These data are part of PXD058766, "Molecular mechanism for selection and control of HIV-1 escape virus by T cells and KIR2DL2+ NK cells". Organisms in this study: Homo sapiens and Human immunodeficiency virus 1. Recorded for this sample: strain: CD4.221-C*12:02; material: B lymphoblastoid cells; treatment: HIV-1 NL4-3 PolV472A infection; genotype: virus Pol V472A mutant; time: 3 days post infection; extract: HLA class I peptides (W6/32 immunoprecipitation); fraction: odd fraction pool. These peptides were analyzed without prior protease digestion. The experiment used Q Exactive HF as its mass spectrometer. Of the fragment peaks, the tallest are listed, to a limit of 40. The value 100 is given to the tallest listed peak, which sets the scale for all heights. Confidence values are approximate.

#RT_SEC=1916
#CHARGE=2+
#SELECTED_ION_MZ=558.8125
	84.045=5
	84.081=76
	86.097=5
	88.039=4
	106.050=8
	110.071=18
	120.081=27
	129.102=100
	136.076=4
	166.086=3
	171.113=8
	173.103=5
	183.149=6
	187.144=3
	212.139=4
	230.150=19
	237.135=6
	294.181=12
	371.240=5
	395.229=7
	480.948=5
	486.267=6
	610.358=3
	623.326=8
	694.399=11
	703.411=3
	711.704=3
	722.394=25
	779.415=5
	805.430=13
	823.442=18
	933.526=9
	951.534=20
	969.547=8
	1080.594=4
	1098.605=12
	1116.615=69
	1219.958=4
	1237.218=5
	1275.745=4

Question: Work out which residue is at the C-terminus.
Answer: The residue is phenylalanine (F).

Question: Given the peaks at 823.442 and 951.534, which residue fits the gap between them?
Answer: The separation is 128.092, consistent with lysine (K) at residue mass 128.095.

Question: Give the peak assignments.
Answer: 166.086 y1 +F, 294.181 y2 +K, 395.229 y3 +T, 371.240 b3 +TIR, 486.267 b4 +D, 623.326 b5 +H, 722.394 b6 +V, 823.442 b7 +T, 951.534 b8 +K, 805.430 b7-18, 933.526 b8-18, 187.144 a2, 694.399 a6, 1116.615 prec, 84.081 imm. K-17, 86.097 imm. L/I, 88.039 imm. D, 110.071 imm. H, 120.081 imm. F

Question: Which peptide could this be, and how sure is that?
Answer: TIRDHVTKF, probability 99%

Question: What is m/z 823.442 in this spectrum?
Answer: m/z 823.442: b7, the first 7 residues (TIRDHVT), charge 1+.